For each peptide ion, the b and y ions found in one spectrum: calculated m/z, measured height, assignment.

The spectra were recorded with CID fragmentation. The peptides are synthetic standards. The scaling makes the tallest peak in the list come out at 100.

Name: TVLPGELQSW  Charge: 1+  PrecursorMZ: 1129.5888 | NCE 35
pk 816.389 100 <y7> | pk 929.473 46 <y8> | pk 925.499 12 <b9> | pk 838.467 10 <b8> | pk 710.408 5 <b7> | pk 597.324 2 <b6>

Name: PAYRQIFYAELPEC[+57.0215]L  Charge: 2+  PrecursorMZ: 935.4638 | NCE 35
pk 1352.700 100 <b11> | pk 518.228 57 <y4> | pk 1239.616 22 <b10> | pk 631.312 17 <y5> | pk 1039.536 15 <b8> | pk 1110.573 14 <b9> | pk 869.917 13 <b14(2+)> | pk 876.473 11 <b7>
pk 729.404 10 <b6> | pk 831.392 6 <y7> | pk 994.455 6 <y8> | pk 1141.523 6 <y9> | pk 292.133 5 <y2> | pk 620.311 3 <b10(2+)> | pk 676.854 3 <b11(2+)> | pk 760.355 3 <y6>
pk 789.901 3 <b13(2+)> | pk 1578.795 3 <b13> | pk 488.262 2 <b4> | pk 616.320 2 <b5> | pk 725.380 2 <b12(2+)> | pk 769.887 2 <y12(2+)> | pk 520.272 1 <b8(2+)> | pk 851.419 1 <y13(2+)>

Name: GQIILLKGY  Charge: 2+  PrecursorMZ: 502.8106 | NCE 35
pk 706.450 100 <y6> | pk 480.282 69 <y4> | pk 367.198 67 <y3> | pk 593.366 63 <y5> | pk 638.424 60 <b6> | pk 819.534 52 <y7> | pk 299.171 50 <b3> | pk 186.087 49 <b2>
pk 412.255 41 <b4> | pk 239.103 29 <y2> | pk 525.340 28 <b5> | pk 766.519 28 <b7> | pk 823.540 16 <b8> | pk 182.081 13 <y1> | pk 474.300 7 <y8(2+)> | pk 410.271 6 <y7(2+)>
pk 383.763 1 <b7(2+)>

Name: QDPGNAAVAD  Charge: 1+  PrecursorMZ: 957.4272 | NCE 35
pk 753.353 100 <b8> | pk 714.342 90 <y8> | pk 824.390 50 <b9> | pk 654.284 21 <b7> | pk 583.247 5 <b6> | pk 829.369 5 <y9>

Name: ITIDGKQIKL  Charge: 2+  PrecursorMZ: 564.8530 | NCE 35
pk 508.311 100 <y9(2+)> | pk 457.787 70 <y8(2+)> | pk 869.509 66 <b8> | pk 914.567 43 <y8> | pk 801.483 38 <y7> | pk 260.197 30 <y2> | pk 686.456 28 <y6> | pk 215.139 26 <b2>
pk 499.306 25 <b9(2+)> | pk 443.250 24 <b4> | pk 501.340 18 <y4> | pk 756.425 17 <b7> | pk 500.271 13 <b5> | pk 435.258 11 <b8(2+)> | pk 401.245 9 <y7(2+)> | pk 628.366 9 <b6>
pk 343.732 7 <y6(2+)> | pk 373.281 7 <y3> | pk 1015.615 5 <y9> | pk 629.434 3 <y5> | pk 314.687 1 <b6(2+)>

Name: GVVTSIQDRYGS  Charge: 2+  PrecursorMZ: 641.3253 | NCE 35
pk 725.321 100 <y6> | pk 956.516 87 <b9> | pk 563.280 78 <y10(2+)> | pk 1026.485 71 <y9> | pk 925.437 67 <y8> | pk 597.263 59 <y5> | pk 588.804 58 <b11(2+)> | pk 838.405 49 <y7>
pk 560.293 42 <b10(2+)> | pk 1119.579 40 <b10> | pk 513.746 34 <y9(2+)> | pk 557.329 33 <b6> | pk 357.213 24 <b4> | pk 482.236 24 <y4> | pk 685.388 19 <b7> | pk 326.135 17 <y3>
pk 800.415 17 <b8> | pk 478.762 15 <b9(2+)> | pk 256.166 13 <b3> | pk 444.245 10 <b5> | pk 1125.553 8 <y10> | pk 612.815 3 <y11(2+)> | pk 419.706 2 <y7(2+)> | pk 463.222 2 <y8(2+)>
pk 1176.601 2 <b11>

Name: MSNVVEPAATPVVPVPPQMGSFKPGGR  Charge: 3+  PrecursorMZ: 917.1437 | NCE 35
pk 1045.564 100 <y21(2+)> | pk 1110.086 50 <y22(2+)> | pk 1159.620 47 <y23(2+)> | pk 875.477 16 <y17(2+)> | pk 629.822 11 <y12(2+)> | pk 727.882 9 <y14(2+)> | pk 660.302 8 <b6> | pk 899.429 7 <b9>
pk 432.191 4 <b4> | pk 531.260 4 <b5> | pk 1000.477 4 <b10> | pk 661.378 3 <y6> | pk 777.417 3 <y15(2+)> | pk 961.519 3 <y19(2+)> | pk 997.038 3 <y20(2+)> | pk 514.310 2 <y5>
pk 828.392 2 <b8> | pk 1161.583 2 <y11> | pk 1209.154 2 <y24(2+)> | pk 1258.636 2 <y12> | pk 1295.666 2 <b13> | pk 1454.757 2 <y14> | pk 1491.788 2 <b15> | pk 333.123 1 <b3>

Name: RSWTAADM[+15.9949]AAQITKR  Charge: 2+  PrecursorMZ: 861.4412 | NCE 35
pk 788.369 100 <b7> | pk 934.514 62 <y8> | pk 1547.763 25 <b14> | pk 935.404 12 <b8>

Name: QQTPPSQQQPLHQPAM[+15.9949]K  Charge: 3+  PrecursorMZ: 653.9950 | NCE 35
pk 801.906 100 <y14(2+)> | pk 852.430 43 <y15(2+)> | pk 753.380 26 <y13(2+)> | pk 469.250 13 <y8(2+)> | pk 937.492 11 <y8> | pk 462.238 7 <y4> | pk 597.308 7 <y10(2+)> | pk 257.124 4 <b2>
pk 590.297 4 <y5> | pk 704.854 4 <y12(2+)> | pk 727.356 4 <y6> | pk 749.873 4 <b13(2+)> | pk 358.172 2 <b3> | pk 364.181 2 <y6(2+)> | pk 533.279 2 <y9(2+)> | pk 907.436 2 <b16(2+)>

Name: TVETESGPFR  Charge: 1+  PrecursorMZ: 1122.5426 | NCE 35
pk 793.384 100 <y7> | pk 563.294 68 <y5> | pk 476.262 9 <y4> | pk 692.336 6 <y6> | pk 922.427 6 <y8> | pk 1021.495 5 <y9> | pk 419.240 3 <y3> | pk 948.431 3 <b9>

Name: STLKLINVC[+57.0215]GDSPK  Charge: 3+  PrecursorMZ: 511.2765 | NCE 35
pk 672.371 100 <y12(2+)> | pk 663.277 97 <y6> | pk 503.246 62 <y5> | pk 435.276 45 <b8(2+)> | pk 770.477 41 <b7> | pk 381.676 36 <y7(2+)> | pk 332.142 34 <y6(2+)> | pk 438.698 31 <y8(2+)>
pk 656.434 20 <b6> | pk 385.742 17 <b7(2+)> | pk 762.345 17 <y7> | pk 869.545 15 <b8> | pk 495.240 10 <y9(2+)> | pk 189.087 8 <b2> | pk 615.829 8 <y11(2+)> | pk 331.198 7 <y3>
pk 430.266 6 <b4> | pk 543.350 6 <b5> | pk 601.316 6 <b11(2+)> | pk 446.225 5 <y4> | pk 644.832 4 <b12(2+)> | pk 244.166 3 <y2> | pk 551.782 3 <y10(2+)> | pk 722.895 3 <y13(2+)>
pk 876.388 3 <y8> | pk 328.721 2 <b6(2+)> | pk 693.358 2 <b13(2+)> | pk 302.171 1 <b3>

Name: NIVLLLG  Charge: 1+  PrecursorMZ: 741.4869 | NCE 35
pk 666.455 100 <b6> | pk 553.371 36 <b5> | pk 440.287 8 <b4> | pk 327.203 2 <b3> | pk 514.360 2 <y5> | pk 228.134 1 <b2> | pk 415.292 1 <y4>

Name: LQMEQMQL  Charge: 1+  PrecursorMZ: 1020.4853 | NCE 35
pk 889.391 100 <b7> | pk 761.332 93 <b6> | pk 630.292 29 <b5> | pk 648.302 23 <y5> | pk 779.343 22 <y6> | pk 502.233 11 <b4> | pk 519.260 9 <y4> | pk 373.190 5 <b3>
pk 907.401 5 <y7> | pk 391.201 3 <y3>

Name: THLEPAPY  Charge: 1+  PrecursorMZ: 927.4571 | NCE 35
pk 481.241 100 <b4> | pk 649.330 85 <b6> | pk 447.224 30 <y4> | pk 352.198 29 <b3> | pk 279.134 26 <y2> | pk 689.350 9 <y6> | pk 350.171 8 <y3> | pk 576.266 8 <y5>
pk 578.293 6 <b5> | pk 746.383 6 <b7> | pk 826.409 3 <y7>